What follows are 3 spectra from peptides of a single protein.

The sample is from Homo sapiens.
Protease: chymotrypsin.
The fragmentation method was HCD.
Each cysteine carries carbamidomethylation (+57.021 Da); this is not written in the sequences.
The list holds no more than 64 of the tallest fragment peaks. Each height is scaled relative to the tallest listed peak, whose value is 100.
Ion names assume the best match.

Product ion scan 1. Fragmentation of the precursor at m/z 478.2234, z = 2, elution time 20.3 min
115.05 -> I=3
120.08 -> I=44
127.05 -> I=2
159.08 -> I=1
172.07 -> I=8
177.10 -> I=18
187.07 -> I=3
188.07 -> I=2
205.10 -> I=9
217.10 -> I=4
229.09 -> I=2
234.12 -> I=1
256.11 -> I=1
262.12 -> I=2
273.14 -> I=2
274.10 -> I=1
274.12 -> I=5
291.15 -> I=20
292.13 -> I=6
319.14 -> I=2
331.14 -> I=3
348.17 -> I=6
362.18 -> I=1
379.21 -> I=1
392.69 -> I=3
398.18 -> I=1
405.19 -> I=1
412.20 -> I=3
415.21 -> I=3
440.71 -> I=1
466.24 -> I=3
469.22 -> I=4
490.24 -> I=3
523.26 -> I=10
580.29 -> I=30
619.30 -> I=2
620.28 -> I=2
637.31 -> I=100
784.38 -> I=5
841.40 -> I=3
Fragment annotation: 379.21 -> y3, 466.24 -> y4, 523.26 -> y5, 580.29 -> y6, 637.31 -> y7, 784.38 -> y8, 392.69 -> y8^2, 841.40 -> y9, 115.05 -> b2, 172.07 -> b3, 319.14 -> b4, 205.10 -> y2-H2O, 362.18 -> y3-NH3, 619.30 -> y7-H2O, 620.28 -> y7-NH3, 412.20 -> y9-H2O^2, 440.71 -> y10-H2O^2, 291.15 -> a4, 469.22 -> prec-H2O^2, 262.12 -> int(GGF), 120.08 -> imm. F
Match: GGGFGGGSRGF
Certainty: near certain, 99%
Alternative assignments: n/a

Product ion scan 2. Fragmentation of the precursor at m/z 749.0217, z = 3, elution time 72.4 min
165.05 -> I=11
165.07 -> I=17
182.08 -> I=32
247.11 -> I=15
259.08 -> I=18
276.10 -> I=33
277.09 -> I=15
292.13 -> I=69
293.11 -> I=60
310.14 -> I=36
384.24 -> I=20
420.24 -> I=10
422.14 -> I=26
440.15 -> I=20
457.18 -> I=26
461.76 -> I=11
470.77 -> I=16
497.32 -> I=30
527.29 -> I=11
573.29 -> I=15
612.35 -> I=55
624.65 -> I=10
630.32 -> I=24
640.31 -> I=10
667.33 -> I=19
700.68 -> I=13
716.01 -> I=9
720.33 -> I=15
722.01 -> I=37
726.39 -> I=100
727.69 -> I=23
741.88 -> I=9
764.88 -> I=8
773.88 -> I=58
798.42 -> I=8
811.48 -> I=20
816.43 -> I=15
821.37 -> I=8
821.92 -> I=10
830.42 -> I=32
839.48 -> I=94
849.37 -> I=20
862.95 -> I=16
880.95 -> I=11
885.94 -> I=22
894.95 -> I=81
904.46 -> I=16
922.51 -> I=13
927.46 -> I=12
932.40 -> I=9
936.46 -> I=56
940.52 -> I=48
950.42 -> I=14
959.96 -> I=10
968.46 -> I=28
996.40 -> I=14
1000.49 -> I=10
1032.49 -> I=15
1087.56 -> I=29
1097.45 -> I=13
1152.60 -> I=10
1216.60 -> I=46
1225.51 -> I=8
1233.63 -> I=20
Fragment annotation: 182.08 -> y1, 310.14 -> y2, 457.18 -> y3, 384.24 -> b3, 497.32 -> b4, 612.35 -> b5, 726.39 -> b6, 839.48 -> b7, 420.24 -> b7^2, 940.52 -> b8, 470.77 -> b8^2, 1087.56 -> b9, 1216.60 -> b10, 773.88 -> b13^2, 830.42 -> b14^2, 894.95 -> b15^2, 968.46 -> b16^2, 1032.49 -> b17^2, 292.13 -> y2-H2O, 293.11 -> y2-NH3, 440.15 -> y3-NH3, 922.51 -> b8-H2O, 461.76 -> b8-H2O^2, 1152.60 -> b10-CH4SO, 764.88 -> b13-H2O^2, 821.92 -> b14-NH3^2, 885.94 -> b15-H2O^2, 959.96 -> b16-NH3^2, 811.48 -> a7, 727.69 -> prec-CH4SO^3, 259.08 -> int(M(ox)E-H2O), 276.10 -> int(M(ox)Q), 277.09 -> int(M(ox)E)
Match: RQVLDNLTM(ox)EKSDLEM(ox)QY
Certainty: near certain, 99%
Alternative assignments: n/a

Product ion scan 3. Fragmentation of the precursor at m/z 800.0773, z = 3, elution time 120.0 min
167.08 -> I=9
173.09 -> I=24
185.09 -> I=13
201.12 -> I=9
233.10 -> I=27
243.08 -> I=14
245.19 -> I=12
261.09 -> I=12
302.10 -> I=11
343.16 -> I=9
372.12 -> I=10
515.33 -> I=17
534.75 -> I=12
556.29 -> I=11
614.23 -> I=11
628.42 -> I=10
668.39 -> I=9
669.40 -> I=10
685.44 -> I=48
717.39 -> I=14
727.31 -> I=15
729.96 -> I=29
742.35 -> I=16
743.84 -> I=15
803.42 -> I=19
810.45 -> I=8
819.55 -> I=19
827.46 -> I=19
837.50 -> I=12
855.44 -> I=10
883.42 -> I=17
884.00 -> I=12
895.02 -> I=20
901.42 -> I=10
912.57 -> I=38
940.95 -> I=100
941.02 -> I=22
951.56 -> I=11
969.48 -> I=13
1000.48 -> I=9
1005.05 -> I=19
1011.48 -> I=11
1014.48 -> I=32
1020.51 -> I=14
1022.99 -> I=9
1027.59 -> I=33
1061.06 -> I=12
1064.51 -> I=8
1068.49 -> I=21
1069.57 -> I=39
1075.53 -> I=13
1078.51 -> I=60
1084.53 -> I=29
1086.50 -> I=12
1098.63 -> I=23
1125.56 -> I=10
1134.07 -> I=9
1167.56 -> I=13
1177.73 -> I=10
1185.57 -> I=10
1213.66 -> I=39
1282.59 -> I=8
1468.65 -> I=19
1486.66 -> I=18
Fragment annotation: 515.33 -> y4, 628.42 -> y5, 685.44 -> y6, 912.57 -> y8, 1027.59 -> y9, 1098.63 -> y10, 1213.66 -> y11, 827.46 -> y15^2, 884.00 -> y16^2, 941.02 -> y17^2, 1005.05 -> y18^2, 1069.57 -> y19^2, 261.09 -> b2, 901.42 -> b7, 1086.50 -> b9, 1185.57 -> b10, 1486.66 -> b13, 743.84 -> b13^2, 1020.51 -> b18^2, 1084.53 -> b19^2, 1134.07 -> b20^2, 1061.06 -> y19-NH3^2, 243.08 -> b2-H2O, 372.12 -> b3-H2O, 614.23 -> b5-H2O, 727.31 -> b6-H2O, 883.42 -> b7-H2O, 1068.49 -> b9-H2O, 534.75 -> b9-H2O^2, 1167.56 -> b10-H2O, 1282.59 -> b11-H2O, 1468.65 -> b13-H2O, 1075.53 -> b19-H2O^2, 1125.56 -> b20-NH3^2, 233.10 -> a2, 302.10 -> int(DAD), 343.16 -> int(DIN)
Match: EMEQNLRQGVDADINGLRQVL
Certainty: near certain, 99%
Alternative assignments: n/a

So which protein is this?
Keratin, type I cytoskeletal 9 (KRT9, P35527).

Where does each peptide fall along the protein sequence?
GGGFGGGSRGF (87-97), EMEQNLRQGVDADINGLRQVL (244-264), RQVLDNLTMEKSDLEMQY (261-278).

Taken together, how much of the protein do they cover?
The protein has 623 residues and they cover 46 of them (7%).